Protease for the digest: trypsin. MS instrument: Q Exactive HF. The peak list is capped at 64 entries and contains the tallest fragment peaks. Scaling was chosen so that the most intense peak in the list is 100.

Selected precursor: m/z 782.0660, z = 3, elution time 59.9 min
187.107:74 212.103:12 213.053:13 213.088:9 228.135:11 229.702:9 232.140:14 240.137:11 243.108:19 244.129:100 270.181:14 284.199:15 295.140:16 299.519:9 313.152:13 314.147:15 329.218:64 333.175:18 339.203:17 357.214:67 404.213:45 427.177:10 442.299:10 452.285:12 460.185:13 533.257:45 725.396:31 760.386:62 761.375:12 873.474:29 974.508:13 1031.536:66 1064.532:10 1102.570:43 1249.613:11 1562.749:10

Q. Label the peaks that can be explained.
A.
* 187.107 = b2
* 228.135 = int LN
* 243.108 = int NQ
* 244.129 = b3
* 270.181 = int VGI
* 284.199 = int GII
* 295.140 = int QPS-H2O
* 313.152 = int QPS
* 314.147 = int ANQ
* 329.218 = a4
* 333.175 = y3
* 339.203 = b4-H2O
* 357.214 = b4
* 404.213 = y4
* 452.285 = b5-H2O
* 460.185 = int PSQM[+15.9949]
* 533.257 = y5
* 760.386 = y7
* 873.474 = y8
* 974.508 = y9
* 1031.536 = y10
* 1102.570 = y11
* 1249.613 = y12

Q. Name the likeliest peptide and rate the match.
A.
#1 SVGIIANQPSQM[+15.9949]AGTLNIEAGEK, 99%

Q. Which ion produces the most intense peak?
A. The ion at m/z 244.129 is b3, corresponding to the first 3 residues (SVG), charge 1+.

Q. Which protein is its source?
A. Acyl-CoA carboxylase subunit beta (PWF71_05670, A0AAJ5VDB9, Microbacterium maritypicum), residues 332 to 354; it is shared, with other genes numbering 1.

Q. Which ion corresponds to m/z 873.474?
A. The peak at m/z 873.474 is y8: the last 8 residues (LNIEAGEK), charge 1+.

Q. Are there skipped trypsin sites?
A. No site was missed.